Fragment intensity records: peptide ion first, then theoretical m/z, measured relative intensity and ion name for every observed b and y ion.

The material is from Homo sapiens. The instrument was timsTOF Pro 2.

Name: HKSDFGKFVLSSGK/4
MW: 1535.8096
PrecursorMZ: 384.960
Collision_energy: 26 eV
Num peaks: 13
204.134 67 y2
266.161 43 b2
291.166 44 y3
308.148 50 b5²⁺
353.193 86 b3
378.198 80 y4
400.706 89 b7²⁺
468.220 83 b4
491.282 100 y5
590.351 60 y6
615.289 42 b5
672.310 66 b6
947.473 56 b8

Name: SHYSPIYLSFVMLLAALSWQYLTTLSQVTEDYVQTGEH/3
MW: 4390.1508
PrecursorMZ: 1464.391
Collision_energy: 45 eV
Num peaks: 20
443.188 12 y4
571.247 41 y5
572.246 60 b5
670.315 71 y6
948.406 24 y8
1077.448 42 y9
1178.496 29 y10
1199.563 58 y20²⁺
1236.127 100 b21²⁺
1243.079 63 y21²⁺
1294.647 29 b11
1343.193 54 b23²⁺
1405.623 25 y12
1425.687 12 b12
1450.259 11 b25²⁺
1492.655 26 y13
1493.775 27 b26²⁺
1557.804 29 b27²⁺
1605.739 11 y14
1651.855 23 b14

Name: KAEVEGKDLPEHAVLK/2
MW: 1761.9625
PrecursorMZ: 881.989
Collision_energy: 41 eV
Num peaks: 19
200.139 30 b2
329.182 66 b3
359.265 100 y3
428.250 69 b4
430.302 78 y4
557.293 54 b5
567.361 14 y5
614.314 64 b6
742.409 73 b7
793.457 88 y7
857.436 69 b8
906.541 81 y8
970.520 30 b9
1021.568 14 y9
1196.616 41 b11
1206.684 86 y11
1335.727 43 y12
1404.712 14 b13
1434.795 14 y13